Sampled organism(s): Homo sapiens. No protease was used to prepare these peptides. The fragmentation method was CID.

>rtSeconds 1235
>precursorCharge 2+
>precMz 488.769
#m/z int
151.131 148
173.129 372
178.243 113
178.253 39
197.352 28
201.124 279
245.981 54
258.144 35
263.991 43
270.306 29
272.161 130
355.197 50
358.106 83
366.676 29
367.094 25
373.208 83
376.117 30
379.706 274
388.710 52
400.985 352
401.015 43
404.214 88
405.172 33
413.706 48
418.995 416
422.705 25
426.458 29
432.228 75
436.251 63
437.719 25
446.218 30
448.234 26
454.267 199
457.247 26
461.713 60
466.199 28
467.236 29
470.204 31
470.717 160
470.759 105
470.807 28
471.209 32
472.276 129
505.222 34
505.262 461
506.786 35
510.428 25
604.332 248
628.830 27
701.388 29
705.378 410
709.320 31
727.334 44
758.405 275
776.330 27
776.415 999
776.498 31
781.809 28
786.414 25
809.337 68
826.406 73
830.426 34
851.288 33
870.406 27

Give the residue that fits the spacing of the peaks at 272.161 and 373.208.
The gap equals 101.047 and corresponds to threonine (T), which has a residue mass of 101.048.

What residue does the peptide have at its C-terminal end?
Lysine, K.

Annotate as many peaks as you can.
404.214 y3, 505.262 y4, 604.332 y5, 705.378 y6, 776.415 y7, 388.710 y7^2, 201.124 b2, 272.161 b3, 373.208 b4, 472.276 b5, 701.388 b7, 830.426 b8, 258.144 y2-H2O, 758.405 y7-H2O, 379.706 y7-H2O^2, 436.251 y8-H2O^2, 355.197 b4-H2O, 454.267 b5-H2O, 173.129 a2

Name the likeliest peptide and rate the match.
  SLATVTQEK [99%]

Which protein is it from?
GRIP and coiled-coil domain-containing protein 1 (GCC1, Q96CN9), residues 171 to 179.

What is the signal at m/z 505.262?
That's y4 at m/z 505.262, in other words the last 4 residues (TQEK), charge 1+.

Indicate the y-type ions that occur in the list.
y3, y4, y5, y6 and y7.